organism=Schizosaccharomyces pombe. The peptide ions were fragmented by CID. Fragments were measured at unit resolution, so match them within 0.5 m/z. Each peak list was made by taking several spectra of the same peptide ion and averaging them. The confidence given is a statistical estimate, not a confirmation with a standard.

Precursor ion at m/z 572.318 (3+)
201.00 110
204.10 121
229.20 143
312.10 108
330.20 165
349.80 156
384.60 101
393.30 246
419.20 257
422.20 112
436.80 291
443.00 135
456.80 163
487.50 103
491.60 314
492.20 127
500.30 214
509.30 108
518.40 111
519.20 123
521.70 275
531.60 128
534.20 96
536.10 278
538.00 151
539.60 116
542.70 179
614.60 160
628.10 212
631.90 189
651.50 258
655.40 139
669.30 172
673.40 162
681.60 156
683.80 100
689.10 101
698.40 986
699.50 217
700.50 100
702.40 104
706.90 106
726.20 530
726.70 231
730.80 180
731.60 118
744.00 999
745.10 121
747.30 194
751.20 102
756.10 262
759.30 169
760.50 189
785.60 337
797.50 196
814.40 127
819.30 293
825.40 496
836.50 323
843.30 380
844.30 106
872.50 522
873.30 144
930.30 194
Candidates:
#1 DLTMIVAVSSPNLGIGK 0.99
Modifications: none; Share of listed intensity explained: 43%; Cleavages seen: 8 of 16; Organism: Schizosaccharomyces pombe
Assigned peaks:
a2 201.00
y2 204.10
b3-H2O 312.10
b3 330.20
y7++ 349.80
y8++ 393.30
b8++ 422.20
y9++ 436.80
b10++ 509.30
y11++ 521.70
y13++ 628.10
b6 673.40
y7 698.40
y7 M+1 699.50
y15++ 744.00
b8-H2O 825.40
b8 843.30
b8 M+1 844.30
y9 872.50
b9 930.30